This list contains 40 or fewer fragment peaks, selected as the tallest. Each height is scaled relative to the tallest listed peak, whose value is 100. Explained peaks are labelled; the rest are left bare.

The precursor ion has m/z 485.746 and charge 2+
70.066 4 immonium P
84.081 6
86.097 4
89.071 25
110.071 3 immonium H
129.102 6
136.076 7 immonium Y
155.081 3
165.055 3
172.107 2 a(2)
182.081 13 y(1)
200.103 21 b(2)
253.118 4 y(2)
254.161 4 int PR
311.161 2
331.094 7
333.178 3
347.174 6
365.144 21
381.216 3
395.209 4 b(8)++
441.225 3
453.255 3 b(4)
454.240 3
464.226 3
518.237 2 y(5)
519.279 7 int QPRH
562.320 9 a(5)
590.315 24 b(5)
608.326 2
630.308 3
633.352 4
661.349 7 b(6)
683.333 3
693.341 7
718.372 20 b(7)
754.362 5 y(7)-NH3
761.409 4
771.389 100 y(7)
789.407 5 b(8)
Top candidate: AQPRHAGAY
Match probability: 99%
Modified residues: none
Chemical formula: C42H63N15O12
Backbone bonds with an ion: 6 of 8
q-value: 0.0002
Protein: Semaphorin-4C (SEMA4C, Q9C0C4)
Protein positions: 617-625
Protein's organism: Homo sapiens
Neutral mass: 969.477 Da

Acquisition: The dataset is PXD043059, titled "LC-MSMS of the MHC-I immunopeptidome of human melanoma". Organism of origin: Homo sapiens. Recorded for this sample: extract: MHC class I immunoprecipitated peptides. Digestion enzyme: none used. Instrument used: orbitrap.